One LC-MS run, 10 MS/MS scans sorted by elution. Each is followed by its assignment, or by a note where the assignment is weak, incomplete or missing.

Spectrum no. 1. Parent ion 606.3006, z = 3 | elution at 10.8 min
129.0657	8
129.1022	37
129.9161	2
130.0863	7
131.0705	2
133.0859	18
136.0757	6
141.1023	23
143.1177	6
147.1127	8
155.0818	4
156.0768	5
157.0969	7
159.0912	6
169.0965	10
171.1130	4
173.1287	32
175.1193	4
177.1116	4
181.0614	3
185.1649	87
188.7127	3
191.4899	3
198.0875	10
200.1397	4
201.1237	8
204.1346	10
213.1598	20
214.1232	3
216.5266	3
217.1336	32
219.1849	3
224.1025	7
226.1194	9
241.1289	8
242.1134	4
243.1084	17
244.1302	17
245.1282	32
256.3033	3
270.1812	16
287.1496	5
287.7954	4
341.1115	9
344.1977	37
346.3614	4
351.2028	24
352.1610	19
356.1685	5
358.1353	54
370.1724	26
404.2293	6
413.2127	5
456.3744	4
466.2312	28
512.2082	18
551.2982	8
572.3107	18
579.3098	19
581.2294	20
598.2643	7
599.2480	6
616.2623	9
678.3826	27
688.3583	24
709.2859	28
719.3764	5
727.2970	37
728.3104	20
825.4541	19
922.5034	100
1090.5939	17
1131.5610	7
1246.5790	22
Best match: [Carbamidomethyl]-ANDPGSQPAPFVIDFGK
Confidence: 90%
Peaks accounted for:
* 129.07 = b1
* 129.10 = y1-H2O
* 130.09 = y1-NH3
* 141.10 = internal-PA-CO
* 147.11 = y1
* 155.08 = internal-PG
* 169.10 = internal-PA
* 185.16 = internal-VI-CO
* 204.13 = y2
* 213.16 = internal-VI
* 217.13 = internal-PF-CO
* 224.10 = internal-PGS-H2O
* 226.12 = internal-QP
* 242.11 = internal-PGS
* 243.11 = b2
* 245.13 = internal-PF
* 341.11 = b3-NH3
* 344.20 = internal-PFV
* 351.20 = y3
* 358.14 = b3
* 370.17 = internal-PGSQ
* 466.23 = y4
* 512.21 = b5
* 572.31 = internal-PFVID
* 579.31 = y5
* 581.23 = b6-H2O
* 599.25 = b6
* 678.38 = y6
* 709.29 = b7-H2O
* 719.38 = internal-PFVIDF
* 727.30 = b7
* 825.45 = y7
* 922.50 = y8
* 1090.59 = y10

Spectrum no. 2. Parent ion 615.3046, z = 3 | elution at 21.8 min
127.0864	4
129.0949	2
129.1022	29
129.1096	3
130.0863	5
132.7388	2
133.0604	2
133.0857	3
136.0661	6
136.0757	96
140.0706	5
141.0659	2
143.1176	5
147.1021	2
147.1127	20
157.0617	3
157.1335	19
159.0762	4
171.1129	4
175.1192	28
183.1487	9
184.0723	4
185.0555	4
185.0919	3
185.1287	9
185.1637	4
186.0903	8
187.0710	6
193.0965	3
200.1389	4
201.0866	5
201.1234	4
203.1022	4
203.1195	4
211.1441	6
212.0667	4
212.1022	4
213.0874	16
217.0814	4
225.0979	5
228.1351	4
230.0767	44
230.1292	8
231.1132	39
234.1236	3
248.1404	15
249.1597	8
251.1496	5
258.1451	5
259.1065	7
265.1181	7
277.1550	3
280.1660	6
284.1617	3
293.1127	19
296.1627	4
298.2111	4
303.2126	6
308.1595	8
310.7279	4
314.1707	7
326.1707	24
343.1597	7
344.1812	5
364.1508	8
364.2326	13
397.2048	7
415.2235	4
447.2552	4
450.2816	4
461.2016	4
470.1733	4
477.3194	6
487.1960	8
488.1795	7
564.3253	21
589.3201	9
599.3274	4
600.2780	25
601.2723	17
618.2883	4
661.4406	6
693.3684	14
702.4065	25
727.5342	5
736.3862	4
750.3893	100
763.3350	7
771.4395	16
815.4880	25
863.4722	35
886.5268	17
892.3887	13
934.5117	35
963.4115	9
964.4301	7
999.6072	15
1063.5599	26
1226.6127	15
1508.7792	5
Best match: QFN[Deamidated]NLYEALGENFKR
Confidence: 50%
Could also be: QFNN[Deamidated]LYEALGENFKR, probability 20%; Q[Deamidated]FNNLYEALGENFKR, probability 15%
Peaks accounted for for the first candidate:
* 136.08 = imm Y
* 143.12 = internal-LG-CO
* 157.13 = internal-AL-CO
* 159.08 = internal-GE-CO
* 171.11 = internal-LG
* 175.12 = y1
* 185.13 = internal-AL
* 187.07 = internal-GE
* 200.14 = internal-NL-CO
* 201.09 = internal-EA
* 228.14 = internal-NL
* 230.08 = internal-N[Deamidated]N
* 248.14 = a2
* 249.16 = internal-LY-CO
* 259.11 = b2-NH3
* 265.12 = internal-YE-CO
* 277.16 = internal-LY
* 293.11 = internal-YE
* 296.16 = internal-EAL-H2O
* 303.21 = y2
* 314.17 = internal-EAL
* 343.16 = internal-N[Deamidated]NL
* 364.15 = internal-YEA
* 450.28 = y3
* 487.20 = b4-H2O
* 488.18 = b4-NH3
* 564.33 = y4
* 600.28 = b5-H2O
* 618.29 = b5
* 693.37 = y5
* 750.39 = y6
* 763.34 = b6-H2O
* 863.47 = y7
* 892.39 = b7-H2O
* 934.51 = y8
* 1063.56 = y9
* 1226.61 = y10

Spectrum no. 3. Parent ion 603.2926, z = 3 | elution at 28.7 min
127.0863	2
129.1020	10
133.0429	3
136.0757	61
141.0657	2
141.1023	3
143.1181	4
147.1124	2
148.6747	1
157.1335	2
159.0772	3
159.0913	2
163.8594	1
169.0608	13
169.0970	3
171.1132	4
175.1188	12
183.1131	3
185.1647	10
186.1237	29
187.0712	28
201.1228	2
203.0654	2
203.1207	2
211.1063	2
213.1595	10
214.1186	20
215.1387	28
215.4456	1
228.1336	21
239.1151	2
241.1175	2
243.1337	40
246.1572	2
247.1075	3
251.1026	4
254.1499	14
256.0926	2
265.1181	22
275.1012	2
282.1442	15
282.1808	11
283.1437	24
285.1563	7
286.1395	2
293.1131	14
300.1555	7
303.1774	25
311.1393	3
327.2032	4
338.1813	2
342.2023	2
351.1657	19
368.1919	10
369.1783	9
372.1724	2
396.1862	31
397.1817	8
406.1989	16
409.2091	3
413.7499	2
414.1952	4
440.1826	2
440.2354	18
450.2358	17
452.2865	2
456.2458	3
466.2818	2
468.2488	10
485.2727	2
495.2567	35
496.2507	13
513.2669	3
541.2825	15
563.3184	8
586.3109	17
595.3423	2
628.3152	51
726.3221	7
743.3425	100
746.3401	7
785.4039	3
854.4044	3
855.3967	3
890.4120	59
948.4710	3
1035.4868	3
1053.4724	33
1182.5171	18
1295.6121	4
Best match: EGLNVLEYFN[Deamidated]STHGAR
Confidence: 99%
Peaks accounted for:
* 136.08 = imm Y
* 143.12 = internal-GL-CO
* 159.08 = a2
* 169.06 = b2-H2O
* 171.11 = internal-GL
* 175.12 = y1
* 185.16 = internal-VL-CO
* 186.12 = internal-NV-CO
* 187.07 = b2
* 203.07 = internal-N[Deamidated]S
* 213.16 = internal-VL
* 214.12 = internal-NV
* 215.14 = internal-LE-CO
* 228.13 = internal-LN
* 239.12 = internal-TH
* 243.13 = internal-LE
* 246.16 = y2
* 265.12 = internal-EY-CO
* 275.10 = internal-EY-H2O
* 282.14 = b3-H2O
* 283.14 = internal-YF-CO
* 285.16 = internal-GLN
* 293.11 = internal-EY
* 300.16 = b3
* 303.18 = y3
* 311.14 = internal-YF
* 327.20 = internal-LNV
* 342.20 = internal-VLE
* 372.17 = y7^2+
* 396.19 = b4-H2O
* 406.20 = internal-LEY
* 414.20 = b4
* 440.18 = internal-EYF
* 440.24 = y4
* 456.25 = internal-NVLE
* 485.27 = a5
* 495.26 = b5-H2O
* 513.27 = b5
* 541.28 = y5
* 628.32 = y6
* 726.32 = y7-NH3
* 743.34 = y7
* 746.34 = y13-NH3^2+
* 890.41 = y8
* 1053.47 = y9
* 1182.52 = y10
* 1295.61 = y11

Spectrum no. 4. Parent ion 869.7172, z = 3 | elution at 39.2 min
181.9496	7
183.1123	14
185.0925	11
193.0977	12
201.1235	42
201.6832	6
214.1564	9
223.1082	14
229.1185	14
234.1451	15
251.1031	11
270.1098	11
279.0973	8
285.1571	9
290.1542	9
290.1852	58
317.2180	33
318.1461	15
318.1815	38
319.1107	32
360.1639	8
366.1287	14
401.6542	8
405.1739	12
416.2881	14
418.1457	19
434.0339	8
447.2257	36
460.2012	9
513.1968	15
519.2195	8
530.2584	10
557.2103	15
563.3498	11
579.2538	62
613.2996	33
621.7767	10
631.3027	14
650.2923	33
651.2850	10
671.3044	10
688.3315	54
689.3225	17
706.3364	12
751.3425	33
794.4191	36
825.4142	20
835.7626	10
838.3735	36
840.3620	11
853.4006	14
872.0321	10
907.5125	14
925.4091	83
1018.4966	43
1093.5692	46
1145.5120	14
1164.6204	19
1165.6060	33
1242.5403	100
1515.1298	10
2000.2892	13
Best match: [Carbamidomethyl]-LFETTGFFSYDPGYSSTAGC[Carbamidomethyl]QSK
Confidence: 75%
Peaks accounted for:
* 223.11 = internal-SY-CO
* 234.15 = y2
* 251.10 = internal-SY
* 270.11 = internal-DPG
* 279.10 = internal-YD
* 290.19 = a2
* 318.15 = internal-PGY
* 318.18 = b2
* 366.13 = internal-SYD
* 405.17 = internal-PGYS
* 447.23 = b3
* 513.20 = internal-FSYD
* 530.26 = b4-H2O
* 579.25 = y5
* 621.78 = y12^2+
* 631.30 = b5-H2O
* 650.29 = y6
* 688.33 = b6-H2O
* 706.34 = b6
* 751.34 = y7
* 825.41 = a7
* 838.37 = y8
* 853.40 = b7
* 925.41 = y9
* 1242.54 = y12

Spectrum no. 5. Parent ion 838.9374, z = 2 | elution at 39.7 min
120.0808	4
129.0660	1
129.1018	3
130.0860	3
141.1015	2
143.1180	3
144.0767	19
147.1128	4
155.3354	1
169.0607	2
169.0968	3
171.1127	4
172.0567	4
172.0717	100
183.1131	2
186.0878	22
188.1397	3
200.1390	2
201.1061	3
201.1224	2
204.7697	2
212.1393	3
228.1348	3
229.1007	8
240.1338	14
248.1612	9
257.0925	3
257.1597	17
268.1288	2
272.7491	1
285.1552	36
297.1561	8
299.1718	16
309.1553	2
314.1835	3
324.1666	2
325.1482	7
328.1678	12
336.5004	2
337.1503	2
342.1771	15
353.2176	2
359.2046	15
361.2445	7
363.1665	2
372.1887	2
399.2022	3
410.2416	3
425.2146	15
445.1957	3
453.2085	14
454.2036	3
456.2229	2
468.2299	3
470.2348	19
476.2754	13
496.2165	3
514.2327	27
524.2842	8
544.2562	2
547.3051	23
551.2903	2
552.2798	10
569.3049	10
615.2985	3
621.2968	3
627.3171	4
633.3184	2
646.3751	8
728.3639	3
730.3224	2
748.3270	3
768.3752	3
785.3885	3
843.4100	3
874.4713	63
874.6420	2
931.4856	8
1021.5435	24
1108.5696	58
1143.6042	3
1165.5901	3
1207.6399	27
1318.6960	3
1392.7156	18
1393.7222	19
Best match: [Carbamidomethyl]-GGIGQVSFPMVADITK
Confidence: 60%
Peaks accounted for:
* 120.08 = imm F
* 129.10 = y1-H2O
* 130.09 = y1-NH3
* 143.12 = internal-GI-CO
* 144.08 = a2
* 147.11 = y1
* 171.11 = internal-GI
* 172.07 = b2
* 186.09 = internal-GQ
* 200.14 = internal-QV-CO
* 201.11 = internal-PM-CO
* 228.13 = internal-QV
* 229.10 = internal-PM
* 248.16 = y2
* 257.16 = a3
* 285.16 = b3
* 299.17 = internal-IGQ
* 314.18 = a4
* 324.17 = b4-H2O
* 328.17 = internal-PMV
* 342.18 = b4
* 361.24 = y3
* 372.19 = internal-GQVS
* 453.21 = b5-NH3
* 470.23 = b5
* 476.28 = y4
* 514.23 = internal-PMVAD
* 547.31 = y5
* 551.29 = b6-H2O
* 552.28 = b6-NH3
* 569.30 = b6
* 627.32 = internal-PMVADI
* 646.38 = y6
* 785.39 = b8-H2O
* 874.47 = y8
* 1021.54 = y9
* 1108.57 = y10
* 1207.64 = y11
* 1392.72 = y13
* 1393.72 = y13 isotope

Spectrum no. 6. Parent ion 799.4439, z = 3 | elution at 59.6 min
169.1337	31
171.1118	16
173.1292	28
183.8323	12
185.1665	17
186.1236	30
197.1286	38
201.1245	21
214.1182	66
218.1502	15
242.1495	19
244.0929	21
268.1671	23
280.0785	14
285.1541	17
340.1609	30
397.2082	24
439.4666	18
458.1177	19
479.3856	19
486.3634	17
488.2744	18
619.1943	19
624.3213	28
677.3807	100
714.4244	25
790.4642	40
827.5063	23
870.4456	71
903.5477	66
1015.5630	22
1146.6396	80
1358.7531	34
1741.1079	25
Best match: NVAPNQFVPVALN[Deamidated]GALIGSTTIAK
Confidence: 90%
Peaks accounted for:
* 169.13 = internal-VP-CO
* 171.11 = internal-VA
* 186.12 = a2
* 197.13 = internal-VP
* 201.12 = y2-NH3
* 214.12 = b2
* 218.15 = y2
* 242.15 = internal-GAL
* 244.09 = internal-N[Deamidated]GA
* 268.17 = internal-VAP
* 285.15 = b3
* 340.16 = internal-PNQ
* 677.38 = y7
* 790.46 = y8
* 870.45 = b8
* 903.55 = y9
* 1146.64 = y12

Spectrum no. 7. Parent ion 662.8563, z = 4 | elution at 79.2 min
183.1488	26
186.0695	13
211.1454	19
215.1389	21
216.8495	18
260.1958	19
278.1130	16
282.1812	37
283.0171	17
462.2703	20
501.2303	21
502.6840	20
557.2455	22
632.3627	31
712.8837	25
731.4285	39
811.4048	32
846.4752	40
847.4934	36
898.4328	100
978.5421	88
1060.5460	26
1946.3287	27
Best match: EIRDHTLLPLALYNVSGEYAMLK isolated at M+2
Confidence: 60%
Peaks accounted for:
* 215.14 = a2
* 260.20 = y2
* 282.18 = internal-PLA
* 462.27 = y4
* 811.40 = y7
* 898.43 = y8
* 978.54 = b8

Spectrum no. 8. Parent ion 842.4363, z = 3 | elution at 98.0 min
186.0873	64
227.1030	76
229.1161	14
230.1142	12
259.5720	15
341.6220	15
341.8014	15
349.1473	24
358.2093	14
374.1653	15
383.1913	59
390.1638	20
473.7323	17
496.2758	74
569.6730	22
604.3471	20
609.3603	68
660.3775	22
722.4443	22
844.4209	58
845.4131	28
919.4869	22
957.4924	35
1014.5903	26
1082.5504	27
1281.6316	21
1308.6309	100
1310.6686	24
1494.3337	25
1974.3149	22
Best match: [Carbamidomethyl]-AGYPGVELIIFPEYSTQGLNTAK
Confidence: 40%
Peaks accounted for:
* 186.09 = b2
* 349.15 = b3
* 358.21 = internal-IFP
* 374.17 = internal-STQG
* 383.19 = internal-PGVE
* 390.16 = internal-PEY
* 496.28 = internal-PGVEL
* 609.36 = internal-PGVELI
* 844.42 = b8
* 919.49 = y9
* 957.49 = b9
* 1082.55 = y10
* 1308.63 = y12

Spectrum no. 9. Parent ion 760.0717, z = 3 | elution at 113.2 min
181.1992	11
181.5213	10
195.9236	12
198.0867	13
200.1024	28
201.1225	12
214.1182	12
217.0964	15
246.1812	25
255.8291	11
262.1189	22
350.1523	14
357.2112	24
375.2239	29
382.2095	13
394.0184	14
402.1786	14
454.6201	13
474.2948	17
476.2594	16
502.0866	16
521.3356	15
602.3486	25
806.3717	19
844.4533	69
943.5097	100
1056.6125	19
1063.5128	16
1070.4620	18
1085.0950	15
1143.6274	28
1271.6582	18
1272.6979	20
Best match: FNSADISALAQSLINQQVEVK isolated at M+3
Confidence: 90%
Peaks accounted for:
* 246.18 = y2
* 262.12 = b2
* 357.21 = y3-H2O
* 375.22 = y3
* 402.18 = b4-H2O
* 474.29 = y4
* 602.35 = y5
* 806.37 = b8
* 844.45 = y7

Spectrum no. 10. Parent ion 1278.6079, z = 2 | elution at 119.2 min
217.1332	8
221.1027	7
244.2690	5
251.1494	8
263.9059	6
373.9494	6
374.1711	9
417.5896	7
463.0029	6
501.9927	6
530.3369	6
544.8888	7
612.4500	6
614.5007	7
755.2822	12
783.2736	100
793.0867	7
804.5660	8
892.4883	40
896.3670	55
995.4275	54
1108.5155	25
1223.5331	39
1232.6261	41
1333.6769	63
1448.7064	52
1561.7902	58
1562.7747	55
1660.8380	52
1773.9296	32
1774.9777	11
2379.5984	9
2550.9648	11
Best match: C[Pyro-carbamidomethyl]EPFEHLVIDTPQDFSGAIIER
Confidence: 35%
Peaks accounted for:
* 251.15 = internal-HL
* 374.17 = internal-EPF
* 530.34 = y4
* 755.28 = a6
* 783.27 = b6
* 892.49 = y8
* 896.37 = b7
* 995.43 = b8
* 1108.52 = b9
* 1223.53 = b10
* 1232.63 = y11
* 1333.68 = y12
* 1448.71 = y13
* 1561.79 = y14
* 1660.84 = y15
* 1773.93 = y16

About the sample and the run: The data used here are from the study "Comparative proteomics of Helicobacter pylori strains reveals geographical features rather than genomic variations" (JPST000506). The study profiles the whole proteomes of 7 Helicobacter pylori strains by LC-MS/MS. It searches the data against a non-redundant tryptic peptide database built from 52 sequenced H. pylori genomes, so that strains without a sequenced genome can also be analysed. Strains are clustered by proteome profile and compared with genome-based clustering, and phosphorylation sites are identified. Bacterial cell lysates digested with trypsin, with phosphopeptide analysis; LC-MS/MS on Q Exactive and TripleTOF 5600 instruments. The sample: organism: Helicobacter pylori. The protease used was trypsin.